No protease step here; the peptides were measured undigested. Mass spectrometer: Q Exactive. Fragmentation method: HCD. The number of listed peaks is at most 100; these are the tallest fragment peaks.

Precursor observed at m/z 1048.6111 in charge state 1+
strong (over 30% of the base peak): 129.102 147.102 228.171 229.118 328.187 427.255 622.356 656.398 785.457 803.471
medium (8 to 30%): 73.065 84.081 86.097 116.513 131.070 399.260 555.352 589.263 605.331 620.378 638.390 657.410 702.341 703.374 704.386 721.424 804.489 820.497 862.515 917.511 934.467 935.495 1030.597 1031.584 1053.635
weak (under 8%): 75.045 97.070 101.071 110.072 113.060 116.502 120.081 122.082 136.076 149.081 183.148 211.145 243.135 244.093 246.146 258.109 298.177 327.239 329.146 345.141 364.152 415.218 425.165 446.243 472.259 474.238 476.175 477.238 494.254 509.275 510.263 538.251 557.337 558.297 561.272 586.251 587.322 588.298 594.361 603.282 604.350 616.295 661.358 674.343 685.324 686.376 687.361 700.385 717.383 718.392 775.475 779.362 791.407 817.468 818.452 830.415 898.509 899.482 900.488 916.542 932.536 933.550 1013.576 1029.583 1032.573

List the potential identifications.
VEVVKTFNL 0.90

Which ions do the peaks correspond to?
Imm-K-NH3 (84.081), Imm-L/I (86.097), Imm-F (120.081), int. VK (228.171), b2 (229.118), y2 (246.146), int. VVK (327.239), b3 (328.187), a4 (399.260), b4 (427.255), y4-NH3 (477.238), b5 (555.352), y5-H2O (604.350), y5-NH3 (605.331), y5 (622.356), b6-H2O (638.390), b6 (656.398), y6 (721.424), a7 (775.475), b7-H2O (785.457), b7 (803.471), y7 (820.497), b8-NH3 (900.488), b8 (917.511), precursor-H2O (1030.597), precursor-NH3 (1031.584)

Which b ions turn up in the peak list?
b2, b3, b4, b5, b6, b7 and b8.

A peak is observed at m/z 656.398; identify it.
The ion at m/z 656.398 is b6, corresponding to the first 6 residues (VEVVKT), charge 1+.